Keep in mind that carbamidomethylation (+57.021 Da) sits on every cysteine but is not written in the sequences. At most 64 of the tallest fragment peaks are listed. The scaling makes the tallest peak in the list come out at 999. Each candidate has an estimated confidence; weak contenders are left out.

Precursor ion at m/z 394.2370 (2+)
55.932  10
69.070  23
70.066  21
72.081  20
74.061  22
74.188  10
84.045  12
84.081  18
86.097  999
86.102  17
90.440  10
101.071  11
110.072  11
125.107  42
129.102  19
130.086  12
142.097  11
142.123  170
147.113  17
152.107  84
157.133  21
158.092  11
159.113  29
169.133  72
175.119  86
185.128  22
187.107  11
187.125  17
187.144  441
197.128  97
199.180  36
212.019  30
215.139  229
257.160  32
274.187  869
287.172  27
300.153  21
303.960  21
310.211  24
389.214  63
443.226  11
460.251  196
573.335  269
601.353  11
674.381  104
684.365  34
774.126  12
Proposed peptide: LTIADVR (confidence 99%)
Modified residues: none
Molecular formula: C34H62N10O11
Theoretical neutral mass: 786.4600 Da
Error: -0.6 ppm
Matched intensity: 82%
Backbone bonds with an ion: 6 of 6
Observed mass: 786.459 Da
Residues the ladder does not order: none
Explained peaks: 86.097 [imm(L/I)], 274.187 [y2], 187.144 [a2], 573.335 [y5], 215.139 [b2], 460.251 [y4], 674.381 [y6], 197.128 [b2-H2O], 175.119 [y1], 389.214 [y3], 257.160 [y2-NH3], 287.172 [y5(2+)], 310.211 [b3-H2O], 185.128 [internal IA], 74.061 [imm(T)], 300.153 [internal IAD], 157.133 [internal IA-CO], 72.081 [imm(V)], 443.226 [y4-NH3], 158.092 [y1-NH3]

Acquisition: The sample under study is from Mus musculus. Proteolysis was carried out with trypsin. MS2 spectra: HCD, acquired on Q Exactive HF.